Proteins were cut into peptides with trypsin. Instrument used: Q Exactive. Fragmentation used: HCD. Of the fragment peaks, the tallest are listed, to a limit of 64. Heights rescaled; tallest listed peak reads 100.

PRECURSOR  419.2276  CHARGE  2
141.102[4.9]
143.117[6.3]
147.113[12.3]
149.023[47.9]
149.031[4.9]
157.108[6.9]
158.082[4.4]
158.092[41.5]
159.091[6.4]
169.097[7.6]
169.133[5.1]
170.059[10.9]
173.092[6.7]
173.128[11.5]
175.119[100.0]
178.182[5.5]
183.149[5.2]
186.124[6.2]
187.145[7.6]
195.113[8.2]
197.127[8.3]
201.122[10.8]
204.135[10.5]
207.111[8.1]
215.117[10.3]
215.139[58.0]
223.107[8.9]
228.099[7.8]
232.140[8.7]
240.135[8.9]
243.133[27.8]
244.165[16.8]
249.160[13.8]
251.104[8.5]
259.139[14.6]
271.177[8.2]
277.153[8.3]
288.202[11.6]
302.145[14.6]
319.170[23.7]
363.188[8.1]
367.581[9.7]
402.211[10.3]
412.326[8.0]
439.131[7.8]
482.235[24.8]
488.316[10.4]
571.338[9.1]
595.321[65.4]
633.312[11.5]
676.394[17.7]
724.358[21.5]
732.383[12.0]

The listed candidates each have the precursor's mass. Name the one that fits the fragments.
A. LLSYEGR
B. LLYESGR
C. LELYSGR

Option C, LELYSGR. Matched b and y ion counts: 3 for A, 4 for B and 7 for C.

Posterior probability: 0.99
Fragment ions:
ion	m/z
y1-H2O	157.11
y1-NH3	158.09
y1	175.12
a2	215.14
int. YS-CO	223.11
y2	232.14
b2	243.13
int. LY-CO	249.16
int. YS	251.10
int. LY	277.15
y3-NH3	302.15
y3	319.17
y4	482.24
y5	595.32
y6	724.36